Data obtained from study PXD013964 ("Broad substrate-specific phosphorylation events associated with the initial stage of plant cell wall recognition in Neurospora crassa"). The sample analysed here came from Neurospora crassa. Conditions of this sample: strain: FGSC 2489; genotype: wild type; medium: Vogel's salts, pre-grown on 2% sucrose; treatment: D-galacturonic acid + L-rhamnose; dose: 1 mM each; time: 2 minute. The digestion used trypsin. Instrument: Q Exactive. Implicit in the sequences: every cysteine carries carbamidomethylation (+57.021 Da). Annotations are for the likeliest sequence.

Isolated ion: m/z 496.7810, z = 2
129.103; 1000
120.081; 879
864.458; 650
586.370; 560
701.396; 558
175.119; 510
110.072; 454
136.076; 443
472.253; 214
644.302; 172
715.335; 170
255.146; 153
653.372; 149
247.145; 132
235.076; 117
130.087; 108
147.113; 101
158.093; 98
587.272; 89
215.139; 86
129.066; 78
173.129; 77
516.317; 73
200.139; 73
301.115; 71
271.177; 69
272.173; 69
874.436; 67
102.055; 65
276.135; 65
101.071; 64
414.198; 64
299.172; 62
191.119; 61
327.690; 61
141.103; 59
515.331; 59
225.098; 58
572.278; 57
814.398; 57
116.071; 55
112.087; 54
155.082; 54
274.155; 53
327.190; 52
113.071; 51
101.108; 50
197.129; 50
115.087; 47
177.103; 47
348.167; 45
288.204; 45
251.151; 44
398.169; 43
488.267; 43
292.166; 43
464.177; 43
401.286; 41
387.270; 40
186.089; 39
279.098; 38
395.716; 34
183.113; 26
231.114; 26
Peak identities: 175.119 = y1 +R, 288.204 = y2 +I, 401.286 = y3 +L, 515.331 = y4 +N, 586.370 = y5 +A, 701.396 = y6 +D, 864.458 = y7 +Y, 292.166 = b2 +KY, 158.093 = y1-NH3, 271.177 = y2-NH3, 274.155 = b2-H2O, 101.108 = a1, 488.267 = precursor-NH3²⁺, 299.172 = ANL internal, 301.115 = DAN internal, 414.198 = DANL internal, 464.177 = YDAN internal, 112.087 = immonium R-NH3, 136.076 = immonium Y
Peptide: KYDANLIR (confidence 99%)
Explained intensity: 39%
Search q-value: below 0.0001
Precursor neutral mass: 991.547 Da